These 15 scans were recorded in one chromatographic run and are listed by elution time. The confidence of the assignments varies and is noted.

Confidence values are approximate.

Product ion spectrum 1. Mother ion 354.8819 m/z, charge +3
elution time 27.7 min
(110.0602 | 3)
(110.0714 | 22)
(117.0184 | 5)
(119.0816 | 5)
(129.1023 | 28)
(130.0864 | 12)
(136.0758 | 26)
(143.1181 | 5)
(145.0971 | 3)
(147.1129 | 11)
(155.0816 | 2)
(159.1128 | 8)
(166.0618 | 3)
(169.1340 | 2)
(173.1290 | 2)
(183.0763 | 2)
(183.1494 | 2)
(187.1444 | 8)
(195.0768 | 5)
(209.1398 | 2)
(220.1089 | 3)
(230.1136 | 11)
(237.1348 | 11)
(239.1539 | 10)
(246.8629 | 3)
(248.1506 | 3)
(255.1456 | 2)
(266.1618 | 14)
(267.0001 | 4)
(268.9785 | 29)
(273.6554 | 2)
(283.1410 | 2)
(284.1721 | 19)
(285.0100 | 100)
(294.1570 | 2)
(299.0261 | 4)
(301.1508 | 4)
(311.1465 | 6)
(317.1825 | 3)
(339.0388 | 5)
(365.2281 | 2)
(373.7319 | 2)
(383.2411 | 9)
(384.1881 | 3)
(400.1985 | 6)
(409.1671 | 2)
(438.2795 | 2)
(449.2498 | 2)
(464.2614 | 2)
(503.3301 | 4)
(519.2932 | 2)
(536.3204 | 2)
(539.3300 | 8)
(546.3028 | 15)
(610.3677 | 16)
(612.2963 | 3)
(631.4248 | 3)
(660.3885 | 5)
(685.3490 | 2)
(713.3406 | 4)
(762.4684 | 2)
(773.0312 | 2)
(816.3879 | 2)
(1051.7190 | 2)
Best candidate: unidentified
Observed mass: 1061.624 Da

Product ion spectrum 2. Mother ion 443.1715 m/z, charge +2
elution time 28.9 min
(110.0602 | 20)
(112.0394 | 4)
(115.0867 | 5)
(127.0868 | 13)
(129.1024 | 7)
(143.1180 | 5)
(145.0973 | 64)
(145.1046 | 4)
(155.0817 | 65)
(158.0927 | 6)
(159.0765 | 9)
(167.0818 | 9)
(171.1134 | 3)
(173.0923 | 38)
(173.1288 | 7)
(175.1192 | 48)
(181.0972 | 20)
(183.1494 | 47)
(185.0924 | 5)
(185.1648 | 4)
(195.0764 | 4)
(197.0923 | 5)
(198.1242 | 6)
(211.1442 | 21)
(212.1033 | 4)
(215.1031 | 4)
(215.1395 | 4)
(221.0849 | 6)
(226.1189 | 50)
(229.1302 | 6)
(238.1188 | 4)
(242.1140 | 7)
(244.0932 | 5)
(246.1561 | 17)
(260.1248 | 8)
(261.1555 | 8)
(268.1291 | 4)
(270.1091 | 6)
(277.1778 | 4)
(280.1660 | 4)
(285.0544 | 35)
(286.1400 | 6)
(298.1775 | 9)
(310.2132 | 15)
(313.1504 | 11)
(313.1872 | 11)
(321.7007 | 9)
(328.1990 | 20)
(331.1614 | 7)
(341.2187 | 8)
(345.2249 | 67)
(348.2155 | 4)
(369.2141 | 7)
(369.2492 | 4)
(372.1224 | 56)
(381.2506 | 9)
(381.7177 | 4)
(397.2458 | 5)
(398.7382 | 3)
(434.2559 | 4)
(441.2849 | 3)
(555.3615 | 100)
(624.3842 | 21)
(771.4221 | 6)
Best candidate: no confident match
Observed mass: 884.328 Da

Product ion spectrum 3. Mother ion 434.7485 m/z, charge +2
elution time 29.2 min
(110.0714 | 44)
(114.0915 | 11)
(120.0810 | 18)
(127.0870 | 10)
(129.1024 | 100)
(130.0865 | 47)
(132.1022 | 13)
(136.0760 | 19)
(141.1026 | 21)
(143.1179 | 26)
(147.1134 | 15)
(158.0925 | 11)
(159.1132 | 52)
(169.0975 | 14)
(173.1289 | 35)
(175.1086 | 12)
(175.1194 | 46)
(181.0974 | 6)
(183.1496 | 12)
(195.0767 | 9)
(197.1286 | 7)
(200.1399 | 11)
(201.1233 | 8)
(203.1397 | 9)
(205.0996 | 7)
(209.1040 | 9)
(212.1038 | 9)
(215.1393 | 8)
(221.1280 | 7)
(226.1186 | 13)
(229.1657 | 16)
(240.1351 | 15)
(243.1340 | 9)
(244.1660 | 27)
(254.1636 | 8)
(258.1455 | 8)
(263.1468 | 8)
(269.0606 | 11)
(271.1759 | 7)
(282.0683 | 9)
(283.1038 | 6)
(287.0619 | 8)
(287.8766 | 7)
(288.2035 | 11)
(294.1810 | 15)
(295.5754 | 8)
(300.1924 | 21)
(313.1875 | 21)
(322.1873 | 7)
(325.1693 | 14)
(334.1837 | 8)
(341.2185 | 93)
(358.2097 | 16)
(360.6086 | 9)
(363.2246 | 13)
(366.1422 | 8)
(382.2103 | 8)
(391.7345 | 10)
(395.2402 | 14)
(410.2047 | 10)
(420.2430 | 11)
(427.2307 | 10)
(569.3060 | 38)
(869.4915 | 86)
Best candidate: unassigned
Observed mass: 867.482 Da

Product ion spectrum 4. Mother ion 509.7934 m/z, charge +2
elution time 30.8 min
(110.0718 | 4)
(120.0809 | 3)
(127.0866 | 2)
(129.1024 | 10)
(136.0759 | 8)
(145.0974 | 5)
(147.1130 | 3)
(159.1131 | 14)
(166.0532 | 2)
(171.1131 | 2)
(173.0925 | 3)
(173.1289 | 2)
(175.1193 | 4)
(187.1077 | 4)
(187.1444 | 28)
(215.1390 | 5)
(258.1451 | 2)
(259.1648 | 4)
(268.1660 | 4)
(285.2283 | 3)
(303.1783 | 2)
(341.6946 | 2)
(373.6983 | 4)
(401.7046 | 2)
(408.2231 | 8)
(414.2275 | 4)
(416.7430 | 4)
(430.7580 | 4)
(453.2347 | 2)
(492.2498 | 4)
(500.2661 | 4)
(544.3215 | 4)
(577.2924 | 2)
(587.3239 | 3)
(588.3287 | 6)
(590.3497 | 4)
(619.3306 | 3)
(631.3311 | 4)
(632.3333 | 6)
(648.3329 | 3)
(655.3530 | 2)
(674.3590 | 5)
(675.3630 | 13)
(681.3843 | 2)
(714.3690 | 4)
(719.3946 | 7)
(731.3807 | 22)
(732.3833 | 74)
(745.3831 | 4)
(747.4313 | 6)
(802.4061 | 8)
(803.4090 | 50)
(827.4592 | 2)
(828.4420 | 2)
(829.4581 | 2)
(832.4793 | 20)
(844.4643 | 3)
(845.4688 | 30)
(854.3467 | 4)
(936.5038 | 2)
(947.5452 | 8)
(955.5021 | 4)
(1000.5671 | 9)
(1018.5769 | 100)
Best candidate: ASIKEITEK, medium, 80%
Observed mass: 1017.572 Da
Assignments:
mz,ion
129.1024,y1-H2O
147.1130,y1
258.1451,y2-H2O
430.7580,y7++
619.3306,y5
747.4313,y6
947.5452,y8
1018.5769,precursor

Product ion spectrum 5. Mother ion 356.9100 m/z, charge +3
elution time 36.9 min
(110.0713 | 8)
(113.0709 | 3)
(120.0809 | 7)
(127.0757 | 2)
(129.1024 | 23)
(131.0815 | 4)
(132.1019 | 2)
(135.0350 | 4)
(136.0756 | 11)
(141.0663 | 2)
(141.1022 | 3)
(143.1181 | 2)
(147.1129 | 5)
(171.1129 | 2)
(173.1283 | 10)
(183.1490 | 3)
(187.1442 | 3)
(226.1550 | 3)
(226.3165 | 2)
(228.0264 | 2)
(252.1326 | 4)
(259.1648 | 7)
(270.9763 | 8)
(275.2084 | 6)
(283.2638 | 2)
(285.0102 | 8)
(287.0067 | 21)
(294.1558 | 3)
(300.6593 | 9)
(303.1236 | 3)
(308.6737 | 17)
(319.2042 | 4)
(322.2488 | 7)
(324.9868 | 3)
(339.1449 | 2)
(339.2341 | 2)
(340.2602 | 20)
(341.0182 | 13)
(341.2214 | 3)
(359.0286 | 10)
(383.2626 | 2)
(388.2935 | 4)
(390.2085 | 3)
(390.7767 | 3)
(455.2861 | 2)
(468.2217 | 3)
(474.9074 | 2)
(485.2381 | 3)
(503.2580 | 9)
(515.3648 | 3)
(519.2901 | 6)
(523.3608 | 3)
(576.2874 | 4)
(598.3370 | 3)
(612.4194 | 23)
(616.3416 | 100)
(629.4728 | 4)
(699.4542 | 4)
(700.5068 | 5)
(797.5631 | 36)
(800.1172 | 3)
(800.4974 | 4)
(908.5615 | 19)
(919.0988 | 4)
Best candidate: GTLPAKLLKK, fairly high, 90%
Error: +1.4 ppm | Backbone bonds with an ion: 6 of 9 | Observed mass: 1067.708 Da | Order taken from the database: G1-L3, K6-L7
Assignments:
mz,ion
129.1024,y1-H2O
131.0815,a2
141.0663,b2-H2O
147.1129,y1
275.2084,y2
341.2214,b7++
388.2935,y3
629.4728,y5
700.5068,y6
797.5631,y7

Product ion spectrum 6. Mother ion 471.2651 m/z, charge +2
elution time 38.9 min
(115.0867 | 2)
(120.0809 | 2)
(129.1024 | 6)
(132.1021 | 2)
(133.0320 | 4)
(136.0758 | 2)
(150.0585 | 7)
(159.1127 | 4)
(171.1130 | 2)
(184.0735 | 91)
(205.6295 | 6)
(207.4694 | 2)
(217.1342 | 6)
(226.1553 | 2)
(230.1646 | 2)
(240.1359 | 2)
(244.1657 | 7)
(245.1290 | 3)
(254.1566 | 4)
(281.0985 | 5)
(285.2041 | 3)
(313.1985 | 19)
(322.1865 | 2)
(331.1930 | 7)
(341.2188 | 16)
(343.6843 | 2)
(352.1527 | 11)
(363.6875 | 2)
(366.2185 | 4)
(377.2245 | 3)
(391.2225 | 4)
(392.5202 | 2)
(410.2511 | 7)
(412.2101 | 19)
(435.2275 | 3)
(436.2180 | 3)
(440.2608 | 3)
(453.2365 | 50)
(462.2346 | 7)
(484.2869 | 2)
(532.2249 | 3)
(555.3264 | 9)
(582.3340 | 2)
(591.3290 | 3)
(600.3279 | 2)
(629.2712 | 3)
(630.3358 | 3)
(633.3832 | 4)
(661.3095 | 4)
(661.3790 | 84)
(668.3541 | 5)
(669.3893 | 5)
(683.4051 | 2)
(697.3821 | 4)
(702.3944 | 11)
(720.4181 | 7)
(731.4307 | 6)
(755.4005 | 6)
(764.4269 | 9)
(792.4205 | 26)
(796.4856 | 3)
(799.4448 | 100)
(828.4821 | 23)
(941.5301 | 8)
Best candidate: AAPFAKSHL, medium, 75%
Observed mass: 940.516 Da
Assignments:
mz,ion
115.0867,a2
120.0809,F immonium
132.1021,y1
240.1359,b3
391.2225,y7-H2O++
484.2869,y4
555.3264,y5
668.3541,internal PFAKSH
702.3944,y6
792.4205,b8-H2O
799.4448,y7

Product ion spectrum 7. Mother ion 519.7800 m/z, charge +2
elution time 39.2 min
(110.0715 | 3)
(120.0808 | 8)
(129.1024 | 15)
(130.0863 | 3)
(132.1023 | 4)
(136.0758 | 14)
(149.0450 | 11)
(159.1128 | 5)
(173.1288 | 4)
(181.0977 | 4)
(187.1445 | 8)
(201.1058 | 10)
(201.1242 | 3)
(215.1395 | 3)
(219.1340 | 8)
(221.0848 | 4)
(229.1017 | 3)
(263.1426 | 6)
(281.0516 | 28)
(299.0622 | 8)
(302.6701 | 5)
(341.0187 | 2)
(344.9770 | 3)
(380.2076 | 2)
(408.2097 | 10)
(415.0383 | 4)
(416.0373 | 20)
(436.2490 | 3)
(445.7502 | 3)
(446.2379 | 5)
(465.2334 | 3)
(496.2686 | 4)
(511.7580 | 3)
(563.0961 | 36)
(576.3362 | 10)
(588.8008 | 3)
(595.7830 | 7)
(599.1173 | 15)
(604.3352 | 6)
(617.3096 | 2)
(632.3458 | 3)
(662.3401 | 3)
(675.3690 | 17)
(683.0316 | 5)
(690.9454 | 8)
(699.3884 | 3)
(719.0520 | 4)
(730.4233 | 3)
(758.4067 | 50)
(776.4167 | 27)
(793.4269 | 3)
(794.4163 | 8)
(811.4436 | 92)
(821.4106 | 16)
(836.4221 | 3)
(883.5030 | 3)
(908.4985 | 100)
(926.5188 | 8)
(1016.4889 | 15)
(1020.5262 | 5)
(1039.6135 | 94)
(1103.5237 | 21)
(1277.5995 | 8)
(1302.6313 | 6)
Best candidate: RNHPVATLM, medium, 65%
Observed mass: 1037.545 Da
Assignments:
mz,ion
110.0715,H immonium
263.1426,y2
302.6701,b5++
408.2097,b3
436.2490,b8-H2O++
576.3362,a5
604.3352,b5
675.3690,b6
758.4067,b7-H2O
776.4167,b7

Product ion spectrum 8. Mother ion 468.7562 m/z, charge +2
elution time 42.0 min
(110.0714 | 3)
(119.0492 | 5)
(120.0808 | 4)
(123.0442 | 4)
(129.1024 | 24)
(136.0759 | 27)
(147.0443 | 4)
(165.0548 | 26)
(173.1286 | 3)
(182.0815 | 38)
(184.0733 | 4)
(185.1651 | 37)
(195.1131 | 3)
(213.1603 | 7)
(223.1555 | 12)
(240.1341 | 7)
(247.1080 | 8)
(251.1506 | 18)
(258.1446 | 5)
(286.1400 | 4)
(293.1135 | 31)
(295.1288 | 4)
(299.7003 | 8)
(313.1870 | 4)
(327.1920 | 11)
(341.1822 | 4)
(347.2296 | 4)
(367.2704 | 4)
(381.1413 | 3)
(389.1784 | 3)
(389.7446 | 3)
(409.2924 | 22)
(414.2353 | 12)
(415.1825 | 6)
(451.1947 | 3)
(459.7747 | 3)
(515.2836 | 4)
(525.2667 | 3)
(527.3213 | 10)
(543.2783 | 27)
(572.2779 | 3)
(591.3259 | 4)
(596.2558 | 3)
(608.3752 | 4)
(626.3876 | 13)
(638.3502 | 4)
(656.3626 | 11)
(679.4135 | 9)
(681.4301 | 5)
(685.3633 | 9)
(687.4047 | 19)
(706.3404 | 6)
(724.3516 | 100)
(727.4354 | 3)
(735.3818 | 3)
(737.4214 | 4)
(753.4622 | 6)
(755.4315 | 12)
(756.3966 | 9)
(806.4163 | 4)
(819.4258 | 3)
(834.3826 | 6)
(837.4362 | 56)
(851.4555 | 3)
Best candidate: VLKEGVEY, fairly high, 95%
Error: +1.5 ppm | Backbone bonds with an ion: 6 of 7 | Observed mass: 935.498 Da | Order taken from the database: E4-G5
Assignments:
mz,ion
136.0759,Y immonium
182.0815,y1
185.1651,a2
213.1603,b2
240.1341,internal KE-H2O
258.1446,internal KE
286.1400,internal EGV
293.1135,y2-H2O
414.2353,internal KEGV
415.1825,internal EGVE
527.3213,b5
596.2558,y5
608.3752,b6-H2O
626.3876,b6
706.3404,y6-H2O
724.3516,y6
727.4354,a7
737.4214,b7-H2O
755.4315,b7
819.4258,y7-H2O
837.4362,y7

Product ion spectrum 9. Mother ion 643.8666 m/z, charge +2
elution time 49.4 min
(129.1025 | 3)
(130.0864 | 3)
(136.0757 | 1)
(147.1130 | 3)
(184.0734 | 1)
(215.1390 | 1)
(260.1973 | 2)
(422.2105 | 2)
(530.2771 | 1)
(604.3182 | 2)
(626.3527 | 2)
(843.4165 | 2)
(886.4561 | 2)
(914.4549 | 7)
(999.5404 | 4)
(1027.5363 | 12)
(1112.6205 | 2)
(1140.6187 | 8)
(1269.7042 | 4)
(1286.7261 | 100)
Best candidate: RLMEQQGALLK, fairly high, 95%
Error: +0.8 ppm | Backbone bonds with an ion: 5 of 10 | Observed mass: 1285.719 Da | Order taken from the database: R1-E4, Q5-G7
Assignments:
mz,ion
129.1025,y1-H2O
130.0864,y1-NH3
147.1130,y1
260.1973,y2
422.2105,b7++
530.2771,b4
843.4165,b7
886.4561,a8
914.4549,b8
999.5404,a9
1027.5363,b9
1112.6205,y10-H2O
1140.6187,b10
1286.7261,precursor

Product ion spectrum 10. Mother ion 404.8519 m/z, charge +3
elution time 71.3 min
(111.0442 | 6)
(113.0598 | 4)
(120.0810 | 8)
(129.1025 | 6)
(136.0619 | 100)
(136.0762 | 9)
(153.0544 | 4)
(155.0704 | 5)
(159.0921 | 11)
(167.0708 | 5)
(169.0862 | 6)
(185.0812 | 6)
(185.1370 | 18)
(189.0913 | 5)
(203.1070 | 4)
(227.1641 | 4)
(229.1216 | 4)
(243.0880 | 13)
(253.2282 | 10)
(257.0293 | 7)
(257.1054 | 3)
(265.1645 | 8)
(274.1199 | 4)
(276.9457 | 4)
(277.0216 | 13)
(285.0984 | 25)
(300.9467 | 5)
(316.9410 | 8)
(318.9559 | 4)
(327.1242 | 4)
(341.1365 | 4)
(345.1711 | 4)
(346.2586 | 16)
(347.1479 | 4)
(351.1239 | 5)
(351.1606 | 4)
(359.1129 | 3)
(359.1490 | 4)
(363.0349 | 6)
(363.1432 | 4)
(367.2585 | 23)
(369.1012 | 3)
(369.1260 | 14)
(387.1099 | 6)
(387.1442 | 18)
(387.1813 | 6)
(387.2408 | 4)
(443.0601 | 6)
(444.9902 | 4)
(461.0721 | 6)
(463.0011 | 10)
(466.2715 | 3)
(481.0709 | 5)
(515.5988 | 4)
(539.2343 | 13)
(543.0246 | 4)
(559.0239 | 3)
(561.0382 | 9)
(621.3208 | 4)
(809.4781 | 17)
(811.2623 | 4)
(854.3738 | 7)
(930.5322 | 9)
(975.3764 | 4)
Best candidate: no reliable match
Observed mass: 1211.534 Da

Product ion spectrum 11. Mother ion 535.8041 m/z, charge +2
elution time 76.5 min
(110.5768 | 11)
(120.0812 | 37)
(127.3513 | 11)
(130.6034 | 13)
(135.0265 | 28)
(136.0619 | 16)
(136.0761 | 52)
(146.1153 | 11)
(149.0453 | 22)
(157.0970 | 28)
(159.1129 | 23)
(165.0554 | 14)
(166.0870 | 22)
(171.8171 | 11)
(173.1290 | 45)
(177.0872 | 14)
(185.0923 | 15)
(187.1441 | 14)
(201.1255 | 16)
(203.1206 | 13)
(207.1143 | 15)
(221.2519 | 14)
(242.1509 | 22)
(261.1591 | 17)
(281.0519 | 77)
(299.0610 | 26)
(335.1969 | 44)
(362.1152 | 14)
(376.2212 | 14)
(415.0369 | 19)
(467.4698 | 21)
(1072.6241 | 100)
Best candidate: no peptide assigned
Observed mass: 1069.594 Da

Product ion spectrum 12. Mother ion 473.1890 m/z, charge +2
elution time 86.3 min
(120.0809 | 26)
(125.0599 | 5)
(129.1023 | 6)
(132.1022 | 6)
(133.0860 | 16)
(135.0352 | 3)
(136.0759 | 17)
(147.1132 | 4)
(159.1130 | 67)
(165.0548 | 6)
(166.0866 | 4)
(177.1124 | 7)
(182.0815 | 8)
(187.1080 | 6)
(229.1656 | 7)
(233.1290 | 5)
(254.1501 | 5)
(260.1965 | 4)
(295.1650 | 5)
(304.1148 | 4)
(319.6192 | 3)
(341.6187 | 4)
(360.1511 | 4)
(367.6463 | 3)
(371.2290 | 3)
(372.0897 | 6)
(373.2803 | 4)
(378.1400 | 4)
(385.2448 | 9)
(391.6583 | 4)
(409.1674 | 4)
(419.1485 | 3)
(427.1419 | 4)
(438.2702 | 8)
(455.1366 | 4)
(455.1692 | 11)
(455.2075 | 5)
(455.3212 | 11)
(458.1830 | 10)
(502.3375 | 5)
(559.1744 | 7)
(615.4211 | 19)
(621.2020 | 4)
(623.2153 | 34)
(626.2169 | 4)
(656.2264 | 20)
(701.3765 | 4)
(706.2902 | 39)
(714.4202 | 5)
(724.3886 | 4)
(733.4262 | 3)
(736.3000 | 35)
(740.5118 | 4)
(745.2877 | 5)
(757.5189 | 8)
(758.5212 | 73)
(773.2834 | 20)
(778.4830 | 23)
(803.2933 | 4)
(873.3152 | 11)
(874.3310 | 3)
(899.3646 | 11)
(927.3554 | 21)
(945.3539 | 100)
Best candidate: unassigned
Observed mass: 944.363 Da

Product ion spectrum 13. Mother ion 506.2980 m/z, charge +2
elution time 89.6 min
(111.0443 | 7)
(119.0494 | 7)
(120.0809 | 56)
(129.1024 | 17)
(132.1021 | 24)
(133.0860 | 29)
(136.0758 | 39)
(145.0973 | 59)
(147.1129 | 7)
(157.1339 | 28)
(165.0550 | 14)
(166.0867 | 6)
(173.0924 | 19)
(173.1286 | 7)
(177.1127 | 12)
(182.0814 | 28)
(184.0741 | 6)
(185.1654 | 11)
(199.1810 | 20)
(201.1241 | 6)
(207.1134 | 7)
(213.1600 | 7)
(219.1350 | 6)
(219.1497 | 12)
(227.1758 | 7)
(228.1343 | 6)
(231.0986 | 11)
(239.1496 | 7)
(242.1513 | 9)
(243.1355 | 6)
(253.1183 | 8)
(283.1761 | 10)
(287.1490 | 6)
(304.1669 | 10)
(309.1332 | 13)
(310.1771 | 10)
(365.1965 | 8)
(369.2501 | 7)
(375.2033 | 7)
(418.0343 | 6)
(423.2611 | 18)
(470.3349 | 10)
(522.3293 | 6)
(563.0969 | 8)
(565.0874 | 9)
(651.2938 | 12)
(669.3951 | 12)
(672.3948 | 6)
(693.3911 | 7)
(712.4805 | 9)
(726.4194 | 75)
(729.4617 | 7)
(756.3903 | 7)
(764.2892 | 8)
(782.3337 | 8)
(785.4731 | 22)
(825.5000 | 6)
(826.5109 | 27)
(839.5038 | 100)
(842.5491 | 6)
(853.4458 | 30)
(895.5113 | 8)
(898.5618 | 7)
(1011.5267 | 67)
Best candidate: TALGFVLYK, high, 99%
Error: +1.4 ppm | Backbone bonds with an ion: 7 of 8 | Observed mass: 1010.581 Da | Order taken from the database: T1-A2
Assignments:
mz,ion
120.0809,F immonium
129.1024,y1-H2O
136.0758,Y immonium
145.0973,a2
147.1129,y1
173.0924,b2
242.1513,internal ALG
304.1669,internal GFV
310.1771,y2
423.2611,y3
522.3293,y4
669.3951,y5
726.4194,y6
839.5038,y7

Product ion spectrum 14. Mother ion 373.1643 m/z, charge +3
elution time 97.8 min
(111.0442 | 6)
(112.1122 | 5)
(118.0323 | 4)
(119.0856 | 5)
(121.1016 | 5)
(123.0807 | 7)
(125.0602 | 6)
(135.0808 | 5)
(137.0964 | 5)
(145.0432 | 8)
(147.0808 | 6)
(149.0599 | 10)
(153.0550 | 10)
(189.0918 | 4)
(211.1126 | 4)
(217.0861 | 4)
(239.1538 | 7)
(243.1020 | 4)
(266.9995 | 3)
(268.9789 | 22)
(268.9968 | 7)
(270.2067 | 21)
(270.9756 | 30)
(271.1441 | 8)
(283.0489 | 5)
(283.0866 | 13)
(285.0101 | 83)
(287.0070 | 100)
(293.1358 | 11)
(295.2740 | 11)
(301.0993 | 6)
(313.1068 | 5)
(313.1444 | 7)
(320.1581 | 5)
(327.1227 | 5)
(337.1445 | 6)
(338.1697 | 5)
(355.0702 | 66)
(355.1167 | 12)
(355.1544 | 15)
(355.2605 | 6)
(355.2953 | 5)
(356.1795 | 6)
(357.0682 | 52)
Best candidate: unassigned
Observed mass: 1116.471 Da

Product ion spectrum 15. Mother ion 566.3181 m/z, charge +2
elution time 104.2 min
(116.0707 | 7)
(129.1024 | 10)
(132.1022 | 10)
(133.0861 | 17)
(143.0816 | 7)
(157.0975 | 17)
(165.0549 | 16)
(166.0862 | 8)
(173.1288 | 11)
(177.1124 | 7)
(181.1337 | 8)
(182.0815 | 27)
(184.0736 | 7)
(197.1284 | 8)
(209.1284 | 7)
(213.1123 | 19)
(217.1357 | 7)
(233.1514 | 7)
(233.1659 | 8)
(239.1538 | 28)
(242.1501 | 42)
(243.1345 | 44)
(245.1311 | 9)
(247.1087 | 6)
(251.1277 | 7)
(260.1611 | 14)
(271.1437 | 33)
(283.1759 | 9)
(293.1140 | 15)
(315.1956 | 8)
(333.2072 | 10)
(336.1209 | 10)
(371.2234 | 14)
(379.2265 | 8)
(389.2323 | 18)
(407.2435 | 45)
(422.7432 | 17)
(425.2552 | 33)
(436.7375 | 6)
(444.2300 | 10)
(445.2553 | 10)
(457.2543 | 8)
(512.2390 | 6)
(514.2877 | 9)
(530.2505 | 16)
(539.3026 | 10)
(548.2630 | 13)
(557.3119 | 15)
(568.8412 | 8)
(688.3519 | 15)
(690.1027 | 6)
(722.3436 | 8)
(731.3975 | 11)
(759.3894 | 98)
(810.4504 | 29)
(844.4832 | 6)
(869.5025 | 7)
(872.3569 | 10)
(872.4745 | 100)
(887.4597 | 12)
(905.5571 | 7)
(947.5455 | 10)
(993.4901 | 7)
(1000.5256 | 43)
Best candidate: SPMKLMALQL, high, 98%
Error: +2.2 ppm | Backbone bonds with an ion: 7 of 9 | Observed mass: 1130.622 Da | Order taken from the database: S1-P2, M3-K4
Assignments:
mz,ion
132.1022,y1
157.0975,a2
242.1501,y2-H2O
243.1345,y2-NH3
260.1611,y2
436.7375,b8++
444.2300,b4
514.2877,y9-NH3++
539.3026,b5-H2O
557.3119,b5
688.3519,b6
731.3975,a7
759.3894,b7
844.4832,a8
872.4745,b8
947.5455,y8
1000.5256,b9

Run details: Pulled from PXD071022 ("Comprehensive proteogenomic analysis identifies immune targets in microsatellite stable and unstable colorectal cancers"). Origin (species): Homo sapiens. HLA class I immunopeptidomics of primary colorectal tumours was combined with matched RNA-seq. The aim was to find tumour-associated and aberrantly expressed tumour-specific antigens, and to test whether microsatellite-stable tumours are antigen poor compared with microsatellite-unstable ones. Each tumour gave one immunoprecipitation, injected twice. Sample details: material: primary tumor tissue (colon); clinical group: colorectal adenocarcinoma; extract: HLA class I peptides (W6/32 immunoprecipitation). Proteolytic digestion was not part of the sample preparation. MS/MS acquired on Orbitrap Ascend.